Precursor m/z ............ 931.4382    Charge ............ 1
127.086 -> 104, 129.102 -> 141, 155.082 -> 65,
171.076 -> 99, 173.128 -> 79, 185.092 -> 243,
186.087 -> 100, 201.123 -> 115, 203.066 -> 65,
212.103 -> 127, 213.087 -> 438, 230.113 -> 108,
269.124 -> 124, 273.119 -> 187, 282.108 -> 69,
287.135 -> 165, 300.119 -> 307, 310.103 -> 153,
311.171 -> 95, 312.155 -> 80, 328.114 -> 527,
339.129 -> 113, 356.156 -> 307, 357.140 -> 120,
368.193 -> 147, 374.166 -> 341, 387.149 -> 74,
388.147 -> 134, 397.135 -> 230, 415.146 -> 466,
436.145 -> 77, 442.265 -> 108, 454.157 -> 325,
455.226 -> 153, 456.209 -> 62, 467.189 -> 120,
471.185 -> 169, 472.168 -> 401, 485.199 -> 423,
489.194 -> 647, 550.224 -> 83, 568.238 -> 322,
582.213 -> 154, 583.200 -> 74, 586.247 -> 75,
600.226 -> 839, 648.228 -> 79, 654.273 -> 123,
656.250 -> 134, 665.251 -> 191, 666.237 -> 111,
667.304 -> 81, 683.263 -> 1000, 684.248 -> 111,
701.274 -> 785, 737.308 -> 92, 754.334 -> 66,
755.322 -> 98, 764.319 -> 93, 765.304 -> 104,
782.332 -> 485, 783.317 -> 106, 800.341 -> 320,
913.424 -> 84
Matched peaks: 683.263 is b(7)-H2O, 600.226 is b(6), 701.274 is b(7), 328.114 is b(3), 782.332 is b(8)-H2O, 415.146 is b(4), 213.087 is b(2), 485.199 is int. PDSGQ, 472.168 is b(5), 374.166 is int. SGQT, 454.157 is b(5)-H2O, 800.341 is b(8), 300.119 is a(3), 185.092 is a(2), 397.135 is b(4)-H2O, 273.119 is int. SGQ, 287.135 is int. GQT, 582.213 is b(6)-H2O, 388.147 is int. DSGQ, 212.103 is int. QT-H2O, 269.124 is int. GQT-H2O, 357.140 is int. PDSG, 201.123 is int. TV, 684.248 is b(7)-NH3, 230.113 is int. QT, 442.265 is y(4)-H2O, 783.317 is b(8)-NH3, 186.087 is int. GQ, 913.424 is p-H2O, 173.128 is int. TV-CO, 586.247 is int. PDSGQT, 387.149 is a(4), 583.200 is b(6)-NH3, 203.066 is int. DS
Proposed peptides: {"DPDSGQTVL": "secure, 99%"}
Formula: C38H62N10O17
Precursor error: +1.6 ppm
Intensity explained: 69%
Protein's organism: Homo sapiens
Observed mass: 930.431 Da
Stretches of unproven order: D1-P2

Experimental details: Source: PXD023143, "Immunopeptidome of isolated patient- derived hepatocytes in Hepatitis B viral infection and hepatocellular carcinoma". Species: Homo sapiens. Recorded for this sample: extract: HLA-I bound peptides (immunoprecipitation). No protease step here; the peptides were measured undigested. The fragmentation method was HCD, and the measurements were made on Orbitrap Fusion Lumos.